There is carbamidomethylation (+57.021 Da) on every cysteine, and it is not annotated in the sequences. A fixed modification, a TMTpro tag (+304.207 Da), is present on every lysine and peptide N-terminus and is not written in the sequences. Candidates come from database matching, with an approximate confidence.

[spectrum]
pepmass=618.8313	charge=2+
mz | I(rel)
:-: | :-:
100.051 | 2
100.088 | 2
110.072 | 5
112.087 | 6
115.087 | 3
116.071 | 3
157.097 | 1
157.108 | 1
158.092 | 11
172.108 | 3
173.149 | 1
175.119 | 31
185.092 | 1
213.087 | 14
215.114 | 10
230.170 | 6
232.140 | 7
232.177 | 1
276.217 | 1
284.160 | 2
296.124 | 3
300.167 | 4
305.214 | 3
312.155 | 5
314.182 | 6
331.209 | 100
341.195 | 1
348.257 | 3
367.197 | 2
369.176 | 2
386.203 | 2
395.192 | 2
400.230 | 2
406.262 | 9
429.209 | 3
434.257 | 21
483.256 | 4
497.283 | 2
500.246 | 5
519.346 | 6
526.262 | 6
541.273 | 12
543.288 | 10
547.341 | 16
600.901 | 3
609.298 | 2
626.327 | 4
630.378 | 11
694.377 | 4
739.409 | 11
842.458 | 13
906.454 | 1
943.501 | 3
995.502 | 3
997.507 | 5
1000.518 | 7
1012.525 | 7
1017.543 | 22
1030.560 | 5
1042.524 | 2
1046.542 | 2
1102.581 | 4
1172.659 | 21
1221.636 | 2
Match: ELM[+15.9949]PDVGR
Estimated confidence: 0.99
Alternative assignments: none
Error: -2.0 ppm
Bond coverage: 6 of 7
Source protein: Probable E3 ubiquitin-protein ligase HERC4 (HERC4, Q5GLZ8)
Annotated peaks: immonium R-NH3 at 112.087 | int(VG) at 157.097 | y_1-H2O at 157.108 | y_1-NH3 at 158.092 | y_1 at 175.119 | int(PD-CO) at 185.092 | int(PD) at 213.087 | y_2-NH3 at 215.114 | y_2 at 232.140 | cleaved tag at 305.214 | int(PDV) at 312.155 | y_3-NH3 at 314.182 | y_3 at 331.209 | int(PDVG) at 369.176 | a_1 at 406.262 | y_4-NH3 at 429.209 | b_1 at 434.257 | a_2 at 519.346 | y_5-NH3 at 526.262 | y_5 at 543.288 | b_2 at 547.341 | y_6-CH4SO at 626.327 | b_3-CH4SO at 630.378 | b_3 at 694.377 | y_7-CH4SO at 739.409 | b_5-CH4SO at 842.458 | b_5 at 906.454

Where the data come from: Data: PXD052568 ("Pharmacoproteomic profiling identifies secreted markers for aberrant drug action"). The sample comes from Homo sapiens. Sample details: strain: HepaRG. Proteins were cut into peptides with trypsin.